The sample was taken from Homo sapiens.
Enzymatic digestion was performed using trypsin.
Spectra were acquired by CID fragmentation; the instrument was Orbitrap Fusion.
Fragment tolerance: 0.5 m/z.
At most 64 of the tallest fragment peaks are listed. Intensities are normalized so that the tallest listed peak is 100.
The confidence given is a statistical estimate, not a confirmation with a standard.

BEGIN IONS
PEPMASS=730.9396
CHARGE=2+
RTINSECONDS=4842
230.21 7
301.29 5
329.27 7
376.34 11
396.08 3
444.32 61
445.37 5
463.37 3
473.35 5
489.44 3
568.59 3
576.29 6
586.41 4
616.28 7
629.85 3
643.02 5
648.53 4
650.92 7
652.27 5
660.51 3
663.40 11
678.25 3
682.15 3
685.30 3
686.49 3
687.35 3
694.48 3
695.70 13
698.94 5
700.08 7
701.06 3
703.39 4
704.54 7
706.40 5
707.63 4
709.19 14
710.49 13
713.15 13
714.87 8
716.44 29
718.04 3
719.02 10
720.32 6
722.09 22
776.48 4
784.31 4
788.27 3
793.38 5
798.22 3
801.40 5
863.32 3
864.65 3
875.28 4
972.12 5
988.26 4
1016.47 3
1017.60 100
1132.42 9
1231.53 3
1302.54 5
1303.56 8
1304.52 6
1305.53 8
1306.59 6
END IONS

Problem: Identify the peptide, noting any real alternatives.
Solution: (+229.16)-VDPGSISSLK(+229.16)
Probability correct: 99%

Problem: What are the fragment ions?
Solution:
- 1017.60: y8
- 444.32: b2
- 722.09: prec-H2O++
- 663.40: y4
- 376.34: y1
- 1132.42: y9
- 329.27: b1
- 576.29: y3
- 445.37: b2 13C
- 301.29: a1
- 776.48: y5
- 685.30: b5
- 489.44: y2

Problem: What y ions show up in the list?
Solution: y1, y2, y3, y4, y5, y8 and y9.

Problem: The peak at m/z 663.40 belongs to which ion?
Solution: m/z 663.40 is identified as y4, representing the last 4 residues (SSLK), charge 1+.

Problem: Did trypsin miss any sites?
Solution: Missed cleavages: none.

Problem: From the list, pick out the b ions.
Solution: b1, b2 and b5.